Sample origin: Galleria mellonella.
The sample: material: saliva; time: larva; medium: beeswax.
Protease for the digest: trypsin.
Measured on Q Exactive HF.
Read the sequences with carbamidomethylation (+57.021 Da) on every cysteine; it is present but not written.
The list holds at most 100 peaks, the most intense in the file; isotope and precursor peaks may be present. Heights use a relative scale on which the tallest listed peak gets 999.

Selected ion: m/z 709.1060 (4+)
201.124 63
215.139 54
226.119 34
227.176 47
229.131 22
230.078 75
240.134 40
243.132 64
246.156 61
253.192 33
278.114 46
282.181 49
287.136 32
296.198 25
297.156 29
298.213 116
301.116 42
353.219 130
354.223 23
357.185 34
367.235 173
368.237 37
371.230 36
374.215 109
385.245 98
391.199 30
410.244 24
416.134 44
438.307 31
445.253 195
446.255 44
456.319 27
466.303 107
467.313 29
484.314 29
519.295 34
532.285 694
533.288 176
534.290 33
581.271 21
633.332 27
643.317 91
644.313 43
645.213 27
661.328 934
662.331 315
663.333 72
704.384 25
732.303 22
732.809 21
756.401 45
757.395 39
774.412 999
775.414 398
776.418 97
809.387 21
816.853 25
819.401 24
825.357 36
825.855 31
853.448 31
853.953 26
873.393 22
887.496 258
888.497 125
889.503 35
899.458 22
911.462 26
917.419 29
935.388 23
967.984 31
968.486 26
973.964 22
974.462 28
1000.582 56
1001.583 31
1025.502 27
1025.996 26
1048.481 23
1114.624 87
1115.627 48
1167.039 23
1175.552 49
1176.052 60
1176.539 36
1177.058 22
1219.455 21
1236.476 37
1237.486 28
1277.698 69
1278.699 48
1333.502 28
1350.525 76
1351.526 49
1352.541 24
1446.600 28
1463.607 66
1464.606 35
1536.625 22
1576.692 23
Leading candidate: ALLSVGGDADNDDANKYNLLLESAQAR, probability 99%
Mods: none | Chemical formula: C119H193N35O45 | Calculated mass: 2832.3890 Da | Error: +2.1 ppm | Bonds covered: 16 of 26 | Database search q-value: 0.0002 | Stretches of unproven order: A1-L3, G6-A9, N11-D12, D13-K16, A26-R27
Fragment ions: [(246.156, "y2"), (374.215, "y3"), (445.253, "y4"), (532.285, "y5"), (661.328, "y6"), (774.412, "y7"), (887.496, "y8"), (1000.582, "y9"), (1114.624, "y10"), (1277.698, "y11"), (853.448, "y15++"), (967.984, "y17++"), (1025.502, "y18++"), (1175.552, "y22++"), (298.213, "b3"), (385.245, "b4"), (484.314, "b5"), (917.419, "b18++"), (973.964, "b19++"), (229.131, "y2-NH3"), (357.185, "y3-NH3"), (643.317, "y6-H2O"), (756.401, "y7-H2O"), (1167.039, "y22-NH3++"), (367.235, "b4-H2O"), (466.303, "b5-H2O"), (456.319, "a5"), (201.124, "int LS"), (215.139, "int LE-CO"), (227.176, "int LL"), (230.078, "int DN"), (243.132, "int LE"), (278.114, "int YN"), (287.136, "int SAQ"), (301.116, "int ADN"), (391.199, "int YNL"), (519.295, "int KYNL"), (368.237, "b4-H2O 13C"), (446.255, "y4 13C"), (533.288, "y5 13C"), (534.290, "y5 13C2"), (662.331, "y6 13C"), (663.333, "y6 13C2"), (775.414, "y7 13C"), (776.418, "y7 13C2"), (853.953, "y15++ 13C"), (888.497, "y8 13C"), (889.503, "y8 13C2"), (968.486, "y17++ 13C"), (974.462, "b19++ 13C"), (1001.583, "y9 13C"), (1025.996, "y18++ 13C"), (1115.627, "y10 13C"), (1176.052, "y22++ 13C"), (1278.699, "y11 13C")]